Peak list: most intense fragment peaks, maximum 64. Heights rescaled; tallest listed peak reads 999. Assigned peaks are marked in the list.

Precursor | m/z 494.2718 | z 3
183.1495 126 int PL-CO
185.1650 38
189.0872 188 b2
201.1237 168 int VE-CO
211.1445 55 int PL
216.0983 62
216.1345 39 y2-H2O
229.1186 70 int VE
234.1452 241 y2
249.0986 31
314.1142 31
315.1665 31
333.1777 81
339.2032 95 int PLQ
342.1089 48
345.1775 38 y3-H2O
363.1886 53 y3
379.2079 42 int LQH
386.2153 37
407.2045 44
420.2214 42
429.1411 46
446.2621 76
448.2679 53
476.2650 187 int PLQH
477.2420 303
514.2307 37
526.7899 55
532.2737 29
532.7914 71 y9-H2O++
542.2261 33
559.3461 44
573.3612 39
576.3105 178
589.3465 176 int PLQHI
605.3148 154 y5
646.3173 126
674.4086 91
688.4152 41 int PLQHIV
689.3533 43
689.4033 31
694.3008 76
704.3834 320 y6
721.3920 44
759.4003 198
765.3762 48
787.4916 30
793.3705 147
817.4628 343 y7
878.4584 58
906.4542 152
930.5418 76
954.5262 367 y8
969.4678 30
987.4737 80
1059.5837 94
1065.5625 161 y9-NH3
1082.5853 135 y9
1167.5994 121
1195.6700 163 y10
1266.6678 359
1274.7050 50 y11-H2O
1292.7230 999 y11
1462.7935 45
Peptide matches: {"STPLQHIVELESK": "near certain"}
Modified residues: none
Theoretical neutral mass: 1479.7933 Da
Matched intensity: 57%
Backbone bonds with an ion: 9 of 12
Protein's organism: Saccharomyces cerevisiae
Order taken from the database: S1-T2, E9-L10, S12-K13

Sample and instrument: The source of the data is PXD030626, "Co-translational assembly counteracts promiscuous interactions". The biological material was derived from Saccharomyces cerevisiae. Experimental condition: material: affinity pull-down eluate. Digestion was done with trypsin. Instrument of acquisition: Orbitrap Fusion Lumos. Fragments with a clear isotope pattern were recalculated as singly charged ions.